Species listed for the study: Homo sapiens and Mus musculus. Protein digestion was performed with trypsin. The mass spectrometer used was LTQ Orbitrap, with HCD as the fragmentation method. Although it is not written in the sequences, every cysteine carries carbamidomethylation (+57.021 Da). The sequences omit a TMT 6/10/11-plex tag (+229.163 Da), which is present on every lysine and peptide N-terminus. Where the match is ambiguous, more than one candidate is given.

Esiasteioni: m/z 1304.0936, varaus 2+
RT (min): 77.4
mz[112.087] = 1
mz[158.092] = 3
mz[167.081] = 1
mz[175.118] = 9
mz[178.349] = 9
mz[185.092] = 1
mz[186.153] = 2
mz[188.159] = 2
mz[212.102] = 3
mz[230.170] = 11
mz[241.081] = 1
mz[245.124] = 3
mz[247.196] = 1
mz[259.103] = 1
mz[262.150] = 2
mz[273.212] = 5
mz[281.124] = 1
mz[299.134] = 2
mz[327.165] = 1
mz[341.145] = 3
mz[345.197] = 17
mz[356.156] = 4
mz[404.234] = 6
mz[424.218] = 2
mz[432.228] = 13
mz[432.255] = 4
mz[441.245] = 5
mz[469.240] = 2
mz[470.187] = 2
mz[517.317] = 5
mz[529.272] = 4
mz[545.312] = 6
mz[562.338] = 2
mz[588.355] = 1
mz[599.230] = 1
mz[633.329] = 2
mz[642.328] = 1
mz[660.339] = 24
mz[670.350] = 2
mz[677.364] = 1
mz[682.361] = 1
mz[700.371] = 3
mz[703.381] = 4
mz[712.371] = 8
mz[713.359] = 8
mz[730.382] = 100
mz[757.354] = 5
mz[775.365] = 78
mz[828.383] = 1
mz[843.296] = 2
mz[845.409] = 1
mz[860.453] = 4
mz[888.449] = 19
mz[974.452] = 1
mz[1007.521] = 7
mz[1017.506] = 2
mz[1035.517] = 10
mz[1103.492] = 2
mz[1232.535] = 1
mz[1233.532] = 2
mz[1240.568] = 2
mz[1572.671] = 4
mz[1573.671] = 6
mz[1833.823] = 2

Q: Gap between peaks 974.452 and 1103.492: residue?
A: The two peaks differ by 129.040; this matches glutamate (E), residue mass 129.043.

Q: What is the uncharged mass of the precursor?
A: With 1.00728 as the proton mass, (m/z − 1.00728) × 2 = 2606.173 Da.

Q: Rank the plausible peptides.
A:
- DSLDDLFPNEEEEDPSNGLSR, confident

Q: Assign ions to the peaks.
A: 112.087 = immonium R-NH3, 158.092 = y(1)-NH3, 167.081 = PS-H2O internal, 175.118 = y(1), 185.092 = PS internal, 212.102 = PN internal, 230.170 = intact tag, 245.124 = y(2)-NH3, 259.103 = SNG internal, 262.150 = y(2), 281.124 = PSN-H2O internal, 299.134 = PSN internal, 341.145 = PNE internal, 345.197 = b(1), 356.156 = PSNG internal, 404.234 = a(2), 432.228 = b(2), 432.255 = y(4), 469.240 = PSNGL internal, 470.187 = PNEE internal, 517.317 = a(3), 529.272 = y(5)-NH3, 545.312 = b(3), 599.230 = PNEEE internal, 633.329 = y(6), 642.328 = b(4)-H2O, 660.339 = b(4), 712.371 = y(7)-H2O, 713.359 = y(7)-NH3, 730.382 = y(7), 757.354 = b(5)-H2O, 775.365 = b(5), 828.383 = y(8)-NH3, 845.409 = y(8), 860.453 = a(6), 888.449 = b(6), 974.452 = y(9), 1007.521 = a(7), 1017.506 = b(7)-H2O, 1035.517 = b(7), 1103.492 = y(10), 1232.535 = y(11), 1233.532 = y(11) isotope, 1572.671 = y(14), 1573.671 = y(14) isotope

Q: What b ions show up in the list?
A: b1, b2, b3, b4, b5, b6 and b7.

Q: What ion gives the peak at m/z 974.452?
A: Ion y(9) is the peak at m/z 974.452: the last 9 residues (EDPSNGLSR), charge 1+.

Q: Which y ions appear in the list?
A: y1, y2, y4, y6, y7, y8, y9, y10, y11 and y14.

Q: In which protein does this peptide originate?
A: Kinesin light chain 4 (KLC4, Q9NSK0, Homo sapiens), residues 173 to 193.